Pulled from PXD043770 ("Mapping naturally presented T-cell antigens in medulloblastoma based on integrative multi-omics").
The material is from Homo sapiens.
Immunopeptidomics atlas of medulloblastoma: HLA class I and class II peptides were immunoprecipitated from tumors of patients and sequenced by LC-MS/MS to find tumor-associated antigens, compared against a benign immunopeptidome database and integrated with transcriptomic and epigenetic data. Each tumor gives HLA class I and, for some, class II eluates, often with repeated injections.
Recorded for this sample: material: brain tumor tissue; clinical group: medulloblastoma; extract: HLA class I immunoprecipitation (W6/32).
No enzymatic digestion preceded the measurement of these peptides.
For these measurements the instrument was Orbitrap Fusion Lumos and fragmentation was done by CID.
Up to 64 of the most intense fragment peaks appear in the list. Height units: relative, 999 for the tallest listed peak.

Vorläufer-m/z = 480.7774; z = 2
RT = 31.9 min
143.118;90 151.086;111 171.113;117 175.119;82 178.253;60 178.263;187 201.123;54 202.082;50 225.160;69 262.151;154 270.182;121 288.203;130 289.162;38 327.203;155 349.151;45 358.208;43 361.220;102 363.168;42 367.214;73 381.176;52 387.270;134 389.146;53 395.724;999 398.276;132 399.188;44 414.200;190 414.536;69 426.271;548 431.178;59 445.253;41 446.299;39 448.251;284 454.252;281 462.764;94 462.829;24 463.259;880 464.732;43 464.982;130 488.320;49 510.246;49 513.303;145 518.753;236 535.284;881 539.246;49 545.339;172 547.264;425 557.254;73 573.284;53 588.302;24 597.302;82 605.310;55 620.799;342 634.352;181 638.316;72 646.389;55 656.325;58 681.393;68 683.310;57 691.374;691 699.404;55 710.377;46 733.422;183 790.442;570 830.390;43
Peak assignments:
ion	m/z
y1 +R	175.119
y2 +S	262.151
y3 +V	361.220
y4 +S	448.251
y5 +S	535.284
y6 +V	634.352
y7 +G	691.374
y8 +V	790.442
y8^2+	395.724
b2 +AV	171.113
b3 +V	270.182
b4 +G	327.203
b5 +V	426.271
b6 +S	513.303
b8 +SV	699.404
b8-18	681.393
a2	143.118
a5	398.276
Suggested sequence: AVVGVSSVSR
Reliability: firm, 99%
Close rivals: nothing close
Bond coverage: 8 of 9
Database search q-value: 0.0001
Source protein: Cytochrome c oxidase subunit 6A1, mitochondrial (COX6A1, P12074)
Taxon: Homo sapiens
Order taken from the database: A1-V2
Further peaks fit a co-eluting peptide: EVSTGTVLR/2 at m/z 481.27, with y2 288.203, y3 387.270, y4 488.320, y5 545.339, y6 646.389, y7 733.422